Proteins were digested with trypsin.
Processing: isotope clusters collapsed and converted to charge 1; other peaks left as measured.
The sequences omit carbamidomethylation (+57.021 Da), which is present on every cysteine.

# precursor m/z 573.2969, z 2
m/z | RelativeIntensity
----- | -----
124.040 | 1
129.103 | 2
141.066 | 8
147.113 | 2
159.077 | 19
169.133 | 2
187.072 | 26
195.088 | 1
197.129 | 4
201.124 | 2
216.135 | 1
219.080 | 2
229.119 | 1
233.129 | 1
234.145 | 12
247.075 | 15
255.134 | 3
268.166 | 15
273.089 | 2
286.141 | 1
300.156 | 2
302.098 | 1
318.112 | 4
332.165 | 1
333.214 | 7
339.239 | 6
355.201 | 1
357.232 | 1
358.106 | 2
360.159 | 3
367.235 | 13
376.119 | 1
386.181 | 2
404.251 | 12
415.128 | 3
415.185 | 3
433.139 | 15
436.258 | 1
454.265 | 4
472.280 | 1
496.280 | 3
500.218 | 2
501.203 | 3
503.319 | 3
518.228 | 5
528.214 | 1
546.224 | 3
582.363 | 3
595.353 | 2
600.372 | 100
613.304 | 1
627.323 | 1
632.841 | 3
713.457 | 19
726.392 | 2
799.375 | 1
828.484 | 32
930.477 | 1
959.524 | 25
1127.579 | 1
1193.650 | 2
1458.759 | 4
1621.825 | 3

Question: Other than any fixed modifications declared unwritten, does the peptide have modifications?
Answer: No, none to report.

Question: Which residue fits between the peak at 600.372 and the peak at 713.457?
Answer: The observed gap, 113.085, agrees with the residue mass of leucine or isoleucine (L/I), 113.084.

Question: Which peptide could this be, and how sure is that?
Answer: GEMDIPVAVSK
Conf.: 99%
Other contenders: n/a

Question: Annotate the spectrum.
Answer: 147.11 -> y1 +K, 234.15 -> y2 +S, 333.21 -> y3 +V, 404.25 -> y4 +A, 503.32 -> y5 +V, 600.37 -> y6 +P, 713.46 -> y7 +I, 357.23 -> y7++, 828.48 -> y8 +D, 959.52 -> y9 +M, 187.07 -> b2 +GE, 318.11 -> b3 +M, 433.14 -> b4 +D, 546.22 -> b5 +I, 129.10 -> y1-H2O, 216.14 -> y2-H2O, 582.36 -> y6-H2O, 415.13 -> b4-H2O, 528.21 -> b5-H2O, 159.08 -> a2, 518.23 -> a5, 169.13 -> internal-PV-CO, 197.13 -> internal-PV, 201.12 -> internal-DI-CO, 219.08 -> internal-MD-CO, 229.12 -> internal-DI, 247.08 -> internal-MD, 268.17 -> internal-PVA, 358.11 -> internal-EMD-H2O, 360.16 -> internal-MDI, 367.24 -> internal-PVAV, 376.12 -> internal-EMD, 454.27 -> internal-PVAVS

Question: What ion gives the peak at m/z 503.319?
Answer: You are looking at y5 at m/z 503.319, which corresponds to the last 5 residues (VAVSK), charge 1+.

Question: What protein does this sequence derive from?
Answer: procollagen-proline 4-dioxygenase (LOC113497383, A0A7E5VX81, Trichoplusia ni), residues 305 to 315.

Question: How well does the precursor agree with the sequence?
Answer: Calculated m/z 573.2972 implies an error of -0.5 ppm.